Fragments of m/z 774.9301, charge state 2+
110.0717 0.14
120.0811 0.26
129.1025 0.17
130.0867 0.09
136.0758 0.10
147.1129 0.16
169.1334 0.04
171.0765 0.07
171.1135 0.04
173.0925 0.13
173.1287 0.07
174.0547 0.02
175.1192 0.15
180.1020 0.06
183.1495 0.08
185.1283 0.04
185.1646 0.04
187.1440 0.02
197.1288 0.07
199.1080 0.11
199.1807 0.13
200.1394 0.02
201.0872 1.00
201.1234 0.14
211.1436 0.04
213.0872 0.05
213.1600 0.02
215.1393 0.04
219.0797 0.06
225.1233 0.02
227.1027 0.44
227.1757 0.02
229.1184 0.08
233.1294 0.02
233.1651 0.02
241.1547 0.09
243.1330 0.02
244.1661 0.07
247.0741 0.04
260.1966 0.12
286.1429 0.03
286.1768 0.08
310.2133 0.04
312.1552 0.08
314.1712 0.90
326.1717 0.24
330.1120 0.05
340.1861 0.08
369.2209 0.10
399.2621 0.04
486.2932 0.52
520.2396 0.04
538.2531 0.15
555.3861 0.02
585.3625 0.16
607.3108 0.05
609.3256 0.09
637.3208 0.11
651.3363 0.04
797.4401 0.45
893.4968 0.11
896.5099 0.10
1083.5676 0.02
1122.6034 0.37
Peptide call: AELIPEVPDVPELK, almost certain, 99%
Modifications: none | Elemental formula: C71H117N15O23 | Backbone bonds with an ion: 9 of 13 | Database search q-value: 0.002 | Neutral mass: 1547.846 Da
Identified fragments: [(129.1025, "y1-H2O"), (130.0867, "y1-NH3"), (147.1129, "y1"), (169.1334, "int(VP-CO)"), (173.0925, "a2"), (183.1495, "int(IP-CO)"), (197.1288, "int(VP)"), (199.1080, "int(PE-CO)"), (199.1807, "int(LI-CO)"), (201.0872, "b2"), (201.1234, "int(EV-CO)"), (211.1436, "int(IP)"), (213.0872, "int(PD)"), (215.1393, "int(EL-CO)"), (225.1233, "int(EL-H2O)"), (227.1027, "int(PE)"), (227.1757, "int(LI)"), (229.1184, "int(EV)"), (243.1330, "int(EL)"), (260.1966, "y2"), (286.1768, "a3"), (312.1552, "int(VPD)"), (314.1712, "b3"), (326.1717, "int(PEV)"), (340.1861, "int(IPE)"), (486.2932, "y4"), (538.2531, "int(PEVPD)"), (585.3625, "y5"), (637.3208, "int(PEVPDV)"), (651.3363, "int(PDVPEL)"), (797.4401, "y7"), (896.5099, "y8"), (1122.6034, "y10")]

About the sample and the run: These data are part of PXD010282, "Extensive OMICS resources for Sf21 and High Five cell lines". The study's record names Spodoptera frugiperda and Trichoplusia ni. Experimental condition: strain: Sf21; material: cells; extract: tryptic peptides, high pH reversed-phase prefractionated; method: MaxQuant Andromeda peak list, HCD FTMS. Proteolytic enzyme: trypsin. Fragments with a clear isotope pattern were recalculated as singly charged ions.